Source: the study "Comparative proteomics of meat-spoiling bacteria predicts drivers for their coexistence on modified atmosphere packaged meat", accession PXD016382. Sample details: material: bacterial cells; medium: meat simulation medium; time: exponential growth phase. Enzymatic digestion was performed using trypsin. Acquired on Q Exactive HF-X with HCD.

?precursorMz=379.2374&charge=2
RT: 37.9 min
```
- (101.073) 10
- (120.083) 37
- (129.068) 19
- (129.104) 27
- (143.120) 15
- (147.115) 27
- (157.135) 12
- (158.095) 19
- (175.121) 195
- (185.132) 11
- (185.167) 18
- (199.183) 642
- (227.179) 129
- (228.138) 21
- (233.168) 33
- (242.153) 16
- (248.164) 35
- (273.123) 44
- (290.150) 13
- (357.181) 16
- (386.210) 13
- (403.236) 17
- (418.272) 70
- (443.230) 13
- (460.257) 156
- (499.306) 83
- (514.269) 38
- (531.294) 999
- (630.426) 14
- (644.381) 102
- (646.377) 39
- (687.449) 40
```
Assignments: 101.073 -> int. AG-CO | 129.068 -> int. AG | 157.135 -> int. IA-CO | 158.095 -> y1-NH3 | 175.121 -> y1 | 185.132 -> int. IA | 199.183 -> a2 | 227.179 -> b2 | 242.153 -> int. IAG | 273.123 -> y2-NH3 | 290.150 -> y2 | 357.181 -> int. AGLD | 386.210 -> y3-NH3 | 403.236 -> y3 | 443.230 -> y4-NH3 | 460.257 -> y4 | 514.269 -> y5-NH3 | 531.294 -> y5 | 644.381 -> y6
Rank 1: LIAGLDR
Assignment confidence: high, 99%
PTMs: none; Theoretical neutral mass: 756.4494 Da; Mass error: +14.3 ppm; Share of listed intensity explained: 84%; Bonds covered: 6 of 6; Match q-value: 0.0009; Measured neutral mass: 756.460 Da; Residues whose order the peaks leave open: none